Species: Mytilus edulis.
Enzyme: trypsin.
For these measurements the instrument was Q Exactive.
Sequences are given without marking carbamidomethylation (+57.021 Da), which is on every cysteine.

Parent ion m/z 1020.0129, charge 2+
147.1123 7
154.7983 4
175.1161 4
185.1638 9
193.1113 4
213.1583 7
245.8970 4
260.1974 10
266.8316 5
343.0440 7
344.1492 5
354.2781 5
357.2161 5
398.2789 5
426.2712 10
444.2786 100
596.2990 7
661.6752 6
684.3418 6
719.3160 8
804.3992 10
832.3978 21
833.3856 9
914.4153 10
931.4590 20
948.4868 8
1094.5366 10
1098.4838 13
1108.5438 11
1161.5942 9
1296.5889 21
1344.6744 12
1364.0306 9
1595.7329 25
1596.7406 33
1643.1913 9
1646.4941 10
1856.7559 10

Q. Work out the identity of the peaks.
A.
* 147.1123 = y1
* 260.1974 = y2
* 444.2786 = y4
* 1108.5438 = y10
* 1344.6744 = y12
* 213.1583 = b2
* 832.3978 = b7
* 931.4590 = b8
* 1094.5366 = b9
* 1296.5889 = b11
* 1595.7329 = b14
* 426.2712 = y4-18
* 185.1638 = a2
* 804.3992 = a7
* 1596.7406 = b14 13C

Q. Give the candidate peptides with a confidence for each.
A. VLYFGDHVYSDLADPSLK [high, 99%]

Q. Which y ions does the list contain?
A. y1, y2, y4, y10 and y12.